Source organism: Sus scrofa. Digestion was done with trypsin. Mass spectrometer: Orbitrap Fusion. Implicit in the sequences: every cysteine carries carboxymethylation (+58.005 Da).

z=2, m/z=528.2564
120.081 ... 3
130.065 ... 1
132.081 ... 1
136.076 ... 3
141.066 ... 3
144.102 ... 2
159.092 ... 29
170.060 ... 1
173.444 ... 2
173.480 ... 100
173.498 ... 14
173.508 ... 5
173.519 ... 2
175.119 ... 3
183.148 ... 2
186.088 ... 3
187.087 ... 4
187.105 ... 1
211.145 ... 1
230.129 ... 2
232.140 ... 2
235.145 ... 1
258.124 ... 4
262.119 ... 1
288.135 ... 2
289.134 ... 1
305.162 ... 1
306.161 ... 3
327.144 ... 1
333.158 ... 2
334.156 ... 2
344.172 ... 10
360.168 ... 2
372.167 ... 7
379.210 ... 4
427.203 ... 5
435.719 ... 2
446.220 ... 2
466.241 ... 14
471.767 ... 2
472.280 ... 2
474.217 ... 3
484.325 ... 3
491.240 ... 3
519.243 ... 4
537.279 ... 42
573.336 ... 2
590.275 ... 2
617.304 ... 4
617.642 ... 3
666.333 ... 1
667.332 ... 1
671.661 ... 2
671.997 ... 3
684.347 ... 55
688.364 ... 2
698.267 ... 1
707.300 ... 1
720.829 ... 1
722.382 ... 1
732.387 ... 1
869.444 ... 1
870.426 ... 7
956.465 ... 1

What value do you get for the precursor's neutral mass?
By the relation M = (m/z − 1.00728) × 2, M is 1054.498 Da.

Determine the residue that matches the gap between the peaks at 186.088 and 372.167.
The residue mass of tryptophan (W) is 186.079, which matches the gap of 186.079.

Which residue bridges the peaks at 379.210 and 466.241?
Observed difference: 87.031. Matching residue: serine (S). Residue mass: 87.032.

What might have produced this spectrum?
GGAWFASFGR
Est. probability: 0.99

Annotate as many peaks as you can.
immonium F 120.081, immonium W 159.092, y1 175.119, b3 186.088, internal AW-28 230.129, y2 232.140, internal AW 258.124, internal WF-28 306.161, internal WF 334.156, a4 344.172, b4 372.167, y3 379.210, y7-17^2+ 427.203, y7^2+ 435.719, y4 466.241, y5 537.279, b6 590.275, y6-18 666.333, y6 684.347, y7 870.426

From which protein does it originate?
NADH dehydrogenase [ubiquinone] flavoprotein 1, mitochondrial (NDUFV1, A0A8D1GLK1), residues 258 to 267; it is shared, with other genes numbering 4.

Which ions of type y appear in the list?
y1, y2, y3, y4, y5, y6 and y7.

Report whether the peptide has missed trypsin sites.
Missed sites: 0.

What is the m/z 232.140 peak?
m/z 232.140: y2, the last 2 residues (GR), charge 1+.